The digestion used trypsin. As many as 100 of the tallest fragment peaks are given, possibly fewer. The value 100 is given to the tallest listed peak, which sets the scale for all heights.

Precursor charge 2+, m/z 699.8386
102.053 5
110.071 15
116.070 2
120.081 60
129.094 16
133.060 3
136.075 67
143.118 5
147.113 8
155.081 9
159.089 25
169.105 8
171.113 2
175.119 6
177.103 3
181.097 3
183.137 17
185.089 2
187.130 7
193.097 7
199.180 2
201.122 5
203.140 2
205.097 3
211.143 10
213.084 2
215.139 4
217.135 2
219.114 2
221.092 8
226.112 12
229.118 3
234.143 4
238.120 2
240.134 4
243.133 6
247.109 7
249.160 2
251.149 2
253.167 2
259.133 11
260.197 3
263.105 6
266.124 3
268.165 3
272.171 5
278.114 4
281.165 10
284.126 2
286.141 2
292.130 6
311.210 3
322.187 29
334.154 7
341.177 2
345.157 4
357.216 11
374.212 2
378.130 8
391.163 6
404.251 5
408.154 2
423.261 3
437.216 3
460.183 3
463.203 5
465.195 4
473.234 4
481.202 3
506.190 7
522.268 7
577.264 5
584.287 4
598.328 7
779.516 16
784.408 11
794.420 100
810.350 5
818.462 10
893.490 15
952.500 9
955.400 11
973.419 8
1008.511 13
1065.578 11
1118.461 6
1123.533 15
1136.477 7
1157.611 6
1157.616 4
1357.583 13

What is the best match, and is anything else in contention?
{"AGFDDVPLFDFR": "99%"}

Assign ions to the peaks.
794.420 y(6), 120.081 Imm-F, 322.187 y(2), 1123.533 y(9), 893.490 y(7), 1008.511 y(8), 378.130 int FDD, 506.190 b(5), 175.119 y(1), 391.163 b(4), 584.287 y(4), 437.216 y(3)

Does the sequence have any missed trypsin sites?
No, none.

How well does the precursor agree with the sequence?
Error in ppm: +0.8 (calculated m/z 699.8381).